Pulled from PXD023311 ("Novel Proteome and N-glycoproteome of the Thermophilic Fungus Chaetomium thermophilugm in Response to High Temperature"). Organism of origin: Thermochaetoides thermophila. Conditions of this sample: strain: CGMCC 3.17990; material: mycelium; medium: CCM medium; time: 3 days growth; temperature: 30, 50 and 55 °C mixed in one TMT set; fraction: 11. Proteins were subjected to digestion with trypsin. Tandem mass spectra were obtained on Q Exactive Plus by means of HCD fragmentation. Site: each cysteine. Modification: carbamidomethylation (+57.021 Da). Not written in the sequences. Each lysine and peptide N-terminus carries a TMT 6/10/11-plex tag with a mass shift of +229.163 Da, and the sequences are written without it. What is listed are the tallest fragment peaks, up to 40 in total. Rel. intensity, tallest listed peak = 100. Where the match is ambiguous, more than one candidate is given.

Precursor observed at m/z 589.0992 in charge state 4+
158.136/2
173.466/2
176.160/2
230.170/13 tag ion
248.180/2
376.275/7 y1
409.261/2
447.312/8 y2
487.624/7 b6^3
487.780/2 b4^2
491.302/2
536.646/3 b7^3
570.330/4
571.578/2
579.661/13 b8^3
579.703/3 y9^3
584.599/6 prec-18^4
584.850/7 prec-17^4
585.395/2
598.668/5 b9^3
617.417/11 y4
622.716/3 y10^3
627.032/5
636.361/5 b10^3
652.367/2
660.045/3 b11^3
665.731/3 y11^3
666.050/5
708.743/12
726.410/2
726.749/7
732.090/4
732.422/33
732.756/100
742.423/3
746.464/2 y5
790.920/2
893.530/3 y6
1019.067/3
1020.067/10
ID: EEEKKEFEGLAK
How sure: 0.99
Formula: C95[13C]16H181N19[15N]4O31; Cleavages seen: 10 of 11; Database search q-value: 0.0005; From protein: Heat shock protein hsp90-like protein (CTHT_0068330, G0SH15); Neutral mass: 2352.368 Da